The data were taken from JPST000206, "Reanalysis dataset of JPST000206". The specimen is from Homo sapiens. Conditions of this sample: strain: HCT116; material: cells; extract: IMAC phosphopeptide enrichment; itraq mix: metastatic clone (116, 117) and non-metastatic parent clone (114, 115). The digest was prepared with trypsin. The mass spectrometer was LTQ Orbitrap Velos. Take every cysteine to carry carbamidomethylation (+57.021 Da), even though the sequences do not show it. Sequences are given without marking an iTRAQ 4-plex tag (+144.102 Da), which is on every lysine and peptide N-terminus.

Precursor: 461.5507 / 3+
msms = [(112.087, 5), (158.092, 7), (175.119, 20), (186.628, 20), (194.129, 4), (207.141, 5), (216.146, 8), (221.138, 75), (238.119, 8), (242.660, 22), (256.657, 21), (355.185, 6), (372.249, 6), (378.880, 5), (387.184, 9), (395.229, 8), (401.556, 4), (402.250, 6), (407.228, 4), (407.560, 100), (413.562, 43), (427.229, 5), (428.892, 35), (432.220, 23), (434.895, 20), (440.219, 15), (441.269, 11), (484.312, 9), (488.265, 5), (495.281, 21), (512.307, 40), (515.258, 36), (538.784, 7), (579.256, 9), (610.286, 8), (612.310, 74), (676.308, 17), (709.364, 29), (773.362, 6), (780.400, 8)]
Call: ARS(+79.97)APPM(+15.99)EGAR
Certainty: 0.99
Chemical formula: C50[13C]3H92N18[15N]O20PS
Precursor mass error: +0.5 ppm
Bond coverage: 7 of 10
Protein match: Prostate tumor-overexpressed gene 1 protein (PTOV1, Q86YD1)
Position in protein: 51-61
Observed mass: 1381.630 Da
Peak identities: imm. R-NH3 = 112.09, y1-NH3 = 158.09, y1 = 175.12, b2^2 = 186.63, b1 = 216.15, b3-H3PO4^2 = 221.14, b4-H3PO4^2 = 256.66, y7-CH4SO^2 = 355.19, b2 = 372.25, y7^2 = 387.18, b7-H3PO4^2 = 427.23, prec-H3PO4^3 = 428.89, y4 = 432.22, prec-CH4SO^3 = 440.22, b3-H3PO4 = 441.27, b4-H3PO4 = 512.31, y5-CH4SO = 515.26, y5 = 579.26, b4 = 610.29, y6-CH4SO = 612.31, y6 = 676.31, y7-CH4SO = 709.36, y7 = 773.36, y8-CH4SO = 780.40